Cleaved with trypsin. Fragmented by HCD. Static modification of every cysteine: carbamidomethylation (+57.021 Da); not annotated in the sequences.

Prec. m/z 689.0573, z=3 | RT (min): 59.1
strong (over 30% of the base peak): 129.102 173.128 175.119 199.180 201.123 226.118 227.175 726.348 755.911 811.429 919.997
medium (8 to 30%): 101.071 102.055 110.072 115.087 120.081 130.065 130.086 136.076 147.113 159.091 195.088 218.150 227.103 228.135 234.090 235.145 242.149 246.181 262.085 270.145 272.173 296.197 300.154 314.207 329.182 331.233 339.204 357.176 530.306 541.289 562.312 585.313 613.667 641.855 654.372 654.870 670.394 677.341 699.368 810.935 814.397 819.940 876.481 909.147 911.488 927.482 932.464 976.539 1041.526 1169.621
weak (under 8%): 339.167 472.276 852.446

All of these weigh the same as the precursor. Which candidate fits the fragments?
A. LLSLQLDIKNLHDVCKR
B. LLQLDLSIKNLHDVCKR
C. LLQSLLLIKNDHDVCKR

Option A. Counting the matched b and y ions gives 17 for A, 13 for B and 10 for C.

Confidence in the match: high
Fragment matches:
immonium Q: 101.071
immonium H: 110.072
LS-CO internal: 173.128
y1: 175.119
a2: 199.180
LS internal: 201.123
b2: 227.175
NL internal: 228.135
LQ internal: 242.149
b3-H2O: 296.197
b3: 314.207
SLQ internal: 329.182
QLD internal: 357.176
y4: 562.312
y9²⁺: 585.313
y15³⁺: 613.667
y10²⁺: 641.855
y5: 677.341
y11²⁺: 699.368
y12²⁺: 755.911
y13-H2O²⁺: 810.935
y13-NH3²⁺: 811.429
y6: 814.397
y13²⁺: 819.940
y14²⁺: 876.481
y15-NH3²⁺: 911.488
y15²⁺: 919.997
y7: 927.482
y16²⁺: 976.539
y8: 1041.526
y9: 1169.621